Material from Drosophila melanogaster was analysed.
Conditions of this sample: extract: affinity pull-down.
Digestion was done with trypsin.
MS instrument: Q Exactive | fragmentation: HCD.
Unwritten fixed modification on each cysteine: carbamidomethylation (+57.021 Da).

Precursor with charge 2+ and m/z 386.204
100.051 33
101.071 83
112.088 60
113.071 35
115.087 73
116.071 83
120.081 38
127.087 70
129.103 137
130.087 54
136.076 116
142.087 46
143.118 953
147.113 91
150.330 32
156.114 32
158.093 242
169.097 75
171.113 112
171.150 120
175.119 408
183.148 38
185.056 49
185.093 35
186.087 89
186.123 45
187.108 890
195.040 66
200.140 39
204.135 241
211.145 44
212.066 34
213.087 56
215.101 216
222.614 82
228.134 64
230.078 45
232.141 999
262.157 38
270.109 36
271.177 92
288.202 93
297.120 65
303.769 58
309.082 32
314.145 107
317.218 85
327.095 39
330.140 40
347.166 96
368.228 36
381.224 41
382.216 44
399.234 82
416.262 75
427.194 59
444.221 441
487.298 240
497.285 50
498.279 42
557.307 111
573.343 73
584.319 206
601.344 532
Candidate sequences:
#1 DVIPDGR | confident
Mods: none; Explained intensity: 44%; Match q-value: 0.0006; Protein match: Tripeptidyl-peptidase 2 (TppII, Q9V6K1); Location: 926-932
Assignments: 175.119 -> y1; 232.141 -> y2; 347.166 -> y3; 444.221 -> y4; 222.614 -> y4++; 557.307 -> y5; 215.101 -> b2; 158.093 -> y1-NH3; 330.140 -> y3-NH3; 427.194 -> y4-NH3; 187.108 -> a2; 183.148 -> int IP-CO; 185.093 -> int PD-CO; 211.145 -> int IP; 213.087 -> int PD; 270.109 -> int PDG; 112.088 -> imm(R-NH3)